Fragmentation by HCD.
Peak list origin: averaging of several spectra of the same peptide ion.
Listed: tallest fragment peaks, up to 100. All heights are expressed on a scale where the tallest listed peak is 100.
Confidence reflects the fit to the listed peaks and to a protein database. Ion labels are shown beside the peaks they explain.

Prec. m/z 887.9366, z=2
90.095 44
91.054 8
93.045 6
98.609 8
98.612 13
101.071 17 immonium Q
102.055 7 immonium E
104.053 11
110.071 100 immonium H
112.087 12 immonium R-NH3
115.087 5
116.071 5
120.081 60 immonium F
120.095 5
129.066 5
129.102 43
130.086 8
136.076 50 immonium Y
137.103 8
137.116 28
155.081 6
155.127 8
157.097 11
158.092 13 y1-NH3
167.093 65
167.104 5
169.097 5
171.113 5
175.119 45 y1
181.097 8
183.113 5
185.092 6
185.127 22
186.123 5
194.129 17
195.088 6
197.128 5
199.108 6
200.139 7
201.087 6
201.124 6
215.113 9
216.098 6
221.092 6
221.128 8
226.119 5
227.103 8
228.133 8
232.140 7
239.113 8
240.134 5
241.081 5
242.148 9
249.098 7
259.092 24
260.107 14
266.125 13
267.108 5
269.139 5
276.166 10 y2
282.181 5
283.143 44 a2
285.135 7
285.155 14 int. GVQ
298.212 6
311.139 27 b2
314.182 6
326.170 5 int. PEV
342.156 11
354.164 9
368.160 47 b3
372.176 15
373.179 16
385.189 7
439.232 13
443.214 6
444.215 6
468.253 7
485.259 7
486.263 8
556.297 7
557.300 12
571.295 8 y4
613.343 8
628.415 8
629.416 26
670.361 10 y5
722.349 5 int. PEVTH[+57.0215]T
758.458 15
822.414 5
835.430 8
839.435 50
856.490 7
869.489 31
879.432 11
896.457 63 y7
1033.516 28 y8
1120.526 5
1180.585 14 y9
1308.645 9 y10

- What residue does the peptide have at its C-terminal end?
  Arginine, i.e. R.

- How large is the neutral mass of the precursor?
  Take the m/z, subtract 1.00728, multiply what remains by 2, and you get 1773.859 Da.

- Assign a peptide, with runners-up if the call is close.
  FYGVQFHPEVTH[+57.0215]TR
Match probability: 85%
Next best: FYGVQFH[+57.0215]PEVTHTR (10%)
These differ only in where the modification sits.

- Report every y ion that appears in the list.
  y1, y2, y4, y5, y7, y8, y9 and y10.

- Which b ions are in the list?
  b2 and b3.

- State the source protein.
  GMP synthase [glutamine-hydrolyzing] (guaA, P04079), residues 175 to 188.